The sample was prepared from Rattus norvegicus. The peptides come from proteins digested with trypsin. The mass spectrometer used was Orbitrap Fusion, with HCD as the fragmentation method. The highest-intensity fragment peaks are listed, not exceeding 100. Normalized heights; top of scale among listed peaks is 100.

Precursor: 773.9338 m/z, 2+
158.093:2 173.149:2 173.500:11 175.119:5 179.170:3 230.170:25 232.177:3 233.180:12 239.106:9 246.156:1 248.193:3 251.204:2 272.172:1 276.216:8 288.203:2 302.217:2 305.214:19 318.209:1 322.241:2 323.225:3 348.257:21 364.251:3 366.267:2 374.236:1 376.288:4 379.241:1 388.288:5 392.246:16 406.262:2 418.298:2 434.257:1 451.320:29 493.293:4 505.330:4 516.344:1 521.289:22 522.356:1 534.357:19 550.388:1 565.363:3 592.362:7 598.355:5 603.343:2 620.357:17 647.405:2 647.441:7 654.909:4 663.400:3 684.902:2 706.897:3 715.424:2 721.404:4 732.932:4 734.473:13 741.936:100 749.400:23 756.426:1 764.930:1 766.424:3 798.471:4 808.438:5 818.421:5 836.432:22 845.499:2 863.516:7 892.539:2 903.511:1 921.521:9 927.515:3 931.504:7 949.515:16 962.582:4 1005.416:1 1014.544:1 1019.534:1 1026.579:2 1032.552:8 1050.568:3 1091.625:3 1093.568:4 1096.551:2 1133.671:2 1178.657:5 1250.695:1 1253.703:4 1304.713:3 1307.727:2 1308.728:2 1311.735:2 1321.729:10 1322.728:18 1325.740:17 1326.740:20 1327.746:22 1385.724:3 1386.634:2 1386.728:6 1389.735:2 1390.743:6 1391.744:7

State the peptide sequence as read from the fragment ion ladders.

The 2+ precursor at m/z 773.9338 corresponds to a neutral mass of 1545.853 Da.

Reading the y ions from the C-terminus, with water plus a proton (19.018) as the start:
y1 451.320: +432.302 = K(+304.21)
y2 598.355: +147.035 = M(+15.99)
y4 798.471: +200.116 = maybe L/I + S, or T + V; order not shown
y5 927.515: +129.044 = E
y6 1026.579: +99.064 = V
Whole peptide (MH+) minus the last y ion: 520.28 = maybe D + T, or E + S, after taking off the terminal +304.21; order not shown

Beginning at a proton (1.007), read the b ions from the N-terminus:
b1 392.246: +391.239 = S with the terminal +304.21
b2 521.289: +129.043 = E
b3 620.357: +99.068 = V
b4 749.400: +129.043 = E
b5 836.432: +87.032 = S
b6 949.515: +113.083 = L/I
b7 1096.551: +147.036 = M(+15.99)
End of the b ladder to MH+ - H2O: 432.30 = K(+304.21)

The spectrum matches [TMTpro]-SEVESLM[Oxidation]K[TMTpro], whose calculated mass is 1545.857 Da. Caveat: nothing in these steps tells L from I.

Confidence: 0.99
Annotation: tag ion = 305.21 | a1 = 364.25 | b1 = 392.25 | y1 = 451.32 | a2 = 493.29 | b2 = 521.29 | y2-CH4SO = 534.36 | a3 = 592.36 | y2 = 598.36 | b3 = 620.36 | y3-CH4SO = 647.44 | a4 = 721.40 | y4-CH4SO = 734.47 | parent-CH4SO^2 = 741.94 | b4 = 749.40 | parent-H2O^2 = 764.93 | y4 = 798.47 | a5 = 808.44 | b5-H2O = 818.42 | b5 = 836.43 | y5-CH4SO = 863.52 | a6 = 921.52 | y5 = 927.52 | b6-H2O = 931.50 | b6 = 949.52 | y6-CH4SO = 962.58 | y6 = 1026.58 | b7-CH4SO = 1032.55 | y7-CH4SO = 1091.63 | b7 = 1096.55